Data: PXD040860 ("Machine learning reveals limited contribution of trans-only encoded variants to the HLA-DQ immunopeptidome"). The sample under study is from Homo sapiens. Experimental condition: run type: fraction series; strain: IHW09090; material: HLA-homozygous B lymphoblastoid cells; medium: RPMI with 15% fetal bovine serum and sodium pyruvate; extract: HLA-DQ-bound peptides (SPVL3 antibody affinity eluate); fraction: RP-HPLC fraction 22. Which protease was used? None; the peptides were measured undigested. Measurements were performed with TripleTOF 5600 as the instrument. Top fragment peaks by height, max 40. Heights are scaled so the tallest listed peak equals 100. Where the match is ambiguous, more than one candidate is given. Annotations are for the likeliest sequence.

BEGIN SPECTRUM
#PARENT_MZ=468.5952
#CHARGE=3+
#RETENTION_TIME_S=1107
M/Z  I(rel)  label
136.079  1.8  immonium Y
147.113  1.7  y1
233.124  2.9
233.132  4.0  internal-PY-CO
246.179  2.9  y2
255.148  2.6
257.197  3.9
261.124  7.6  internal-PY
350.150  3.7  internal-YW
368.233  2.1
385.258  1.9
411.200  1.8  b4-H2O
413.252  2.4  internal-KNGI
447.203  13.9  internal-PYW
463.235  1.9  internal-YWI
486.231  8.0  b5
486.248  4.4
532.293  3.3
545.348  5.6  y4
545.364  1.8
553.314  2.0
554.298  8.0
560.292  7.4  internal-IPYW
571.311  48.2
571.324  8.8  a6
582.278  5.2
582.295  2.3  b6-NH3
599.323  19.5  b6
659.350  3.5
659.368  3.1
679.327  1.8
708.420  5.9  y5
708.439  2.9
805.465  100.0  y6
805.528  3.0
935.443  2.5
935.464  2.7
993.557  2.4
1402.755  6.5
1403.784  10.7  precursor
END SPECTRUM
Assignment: GEKNGIPYWIVK - very strong
Modifications: none
Chemical formula: C67H102N16O17
Error: +2.1 ppm
Cleavages seen: 6 of 11
Taxon: Homo sapiens
Observed mass: 1402.764 Da
Order not shown by the fragments: G1-G5, W9-I10